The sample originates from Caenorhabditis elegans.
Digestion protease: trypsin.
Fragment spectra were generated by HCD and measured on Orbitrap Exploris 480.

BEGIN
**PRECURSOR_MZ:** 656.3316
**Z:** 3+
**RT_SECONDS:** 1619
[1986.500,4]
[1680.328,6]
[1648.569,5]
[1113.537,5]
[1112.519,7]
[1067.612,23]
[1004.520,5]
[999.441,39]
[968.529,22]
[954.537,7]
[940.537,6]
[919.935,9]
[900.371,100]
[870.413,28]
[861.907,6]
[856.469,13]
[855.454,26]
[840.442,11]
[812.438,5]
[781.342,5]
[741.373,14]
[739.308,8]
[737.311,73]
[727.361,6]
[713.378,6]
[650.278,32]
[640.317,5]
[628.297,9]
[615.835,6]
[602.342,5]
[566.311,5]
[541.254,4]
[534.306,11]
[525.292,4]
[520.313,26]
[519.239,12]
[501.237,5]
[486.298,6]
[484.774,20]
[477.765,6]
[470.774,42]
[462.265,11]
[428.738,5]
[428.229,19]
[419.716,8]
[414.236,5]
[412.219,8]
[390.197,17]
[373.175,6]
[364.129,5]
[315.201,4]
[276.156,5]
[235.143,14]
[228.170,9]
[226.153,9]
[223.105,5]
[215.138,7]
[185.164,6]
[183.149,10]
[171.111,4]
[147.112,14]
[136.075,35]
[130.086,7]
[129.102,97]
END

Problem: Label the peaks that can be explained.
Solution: 129.102 = y1-H2O | 130.086 = y1-NH3 | 136.075 = immonium Y | 147.112 = y1 | 226.153 = internal PK | 228.170 = b2 | 235.143 = b5++ | 276.156 = y2 | 315.201 = b3 | 373.175 = y3-NH3 | 390.197 = y3 | 412.219 = internal GPKE | 419.716 = b8-NH3++ | 428.229 = b8++ | 484.774 = b9++ | 519.239 = y4 | 534.306 = b10++ | 615.835 = b11++ | 650.278 = y5 | 737.311 = y6 | 855.454 = b8 | 861.907 = y15-NH3++ | 870.413 = y15++ | 900.371 = y7 | 919.935 = y16++ | 940.537 = a9 | 968.529 = b9 | 999.441 = y8 | 1067.612 = b10 | 1112.519 = y9

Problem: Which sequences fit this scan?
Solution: {"KVSGPKEEIVYSMENEK": "99%"}

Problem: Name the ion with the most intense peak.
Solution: Assignment for m/z 900.371: y7, i.e. the last 7 residues (YSMENEK), charge 1+.